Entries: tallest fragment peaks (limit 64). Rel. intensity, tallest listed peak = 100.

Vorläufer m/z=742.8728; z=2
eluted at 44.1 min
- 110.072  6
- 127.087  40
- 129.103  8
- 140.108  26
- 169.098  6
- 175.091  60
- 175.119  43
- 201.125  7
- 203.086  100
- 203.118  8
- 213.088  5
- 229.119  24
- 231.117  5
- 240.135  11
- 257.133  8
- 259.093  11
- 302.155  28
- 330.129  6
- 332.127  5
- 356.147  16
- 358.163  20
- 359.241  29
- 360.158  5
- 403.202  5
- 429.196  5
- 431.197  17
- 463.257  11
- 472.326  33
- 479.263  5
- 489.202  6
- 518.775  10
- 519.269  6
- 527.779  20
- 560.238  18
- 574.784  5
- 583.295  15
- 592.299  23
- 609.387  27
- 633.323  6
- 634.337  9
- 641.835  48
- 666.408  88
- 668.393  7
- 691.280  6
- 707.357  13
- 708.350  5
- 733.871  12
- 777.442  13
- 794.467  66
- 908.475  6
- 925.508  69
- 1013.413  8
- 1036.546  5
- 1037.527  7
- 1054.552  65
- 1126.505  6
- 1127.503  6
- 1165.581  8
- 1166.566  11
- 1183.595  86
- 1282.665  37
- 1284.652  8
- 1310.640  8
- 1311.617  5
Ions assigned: 110.072 Imm-H, 175.091 a2, 175.119 y1, 201.125 internal-VE-CO, 203.086 b2, 229.119 internal-VE, 231.117 internal-MV, 259.093 internal-EE, 302.155 b3, 358.163 internal-VEE, 359.241 y2, 360.158 internal-MVE, 403.202 a4, 431.197 b4, 463.257 y7++, 472.326 y3, 489.202 internal-MVEE, 518.775 y8-H2O++, 519.269 y8-NH3++, 527.779 y8++, 560.238 b5, 583.295 y9-H2O++, 592.299 y9++, 609.387 y4, 633.323 y10-NH3++, 641.835 y10++, 666.408 y5, 691.280 b6, 707.357 y11++, 733.871 precursor-H2O++, 777.442 y6-NH3, 794.467 y6, 908.475 y7-NH3, 925.508 y7, 1013.413 b9, 1036.546 y8-H2O, 1037.527 y8-NH3, 1054.552 y8, 1126.505 b10, 1127.503 b10 isotope, 1165.581 y9-H2O, 1166.566 y9-NH3, 1183.595 y9, 1282.665 y10, 1310.640 b11
First choice: AMVEEMQGHLK(+56.03)R (fairly confident)
Mods: propionylation on K11; Intensity explained: 85%; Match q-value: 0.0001; Source protein: Transducin beta-like protein 2 (TBL2, Q9Y4P3); Location: 407-418; Observed mass: 1483.731 Da; Order taken from the database: none

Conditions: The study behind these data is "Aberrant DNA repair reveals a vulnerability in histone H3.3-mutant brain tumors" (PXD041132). The biological material was derived from Homo sapiens. Conditions of this sample: strain: U2OS; material: cells (histone gel bands from total extract). Digestion of the proteins employed trypsin. Run on Q Exactive HF, fragmented with HCD.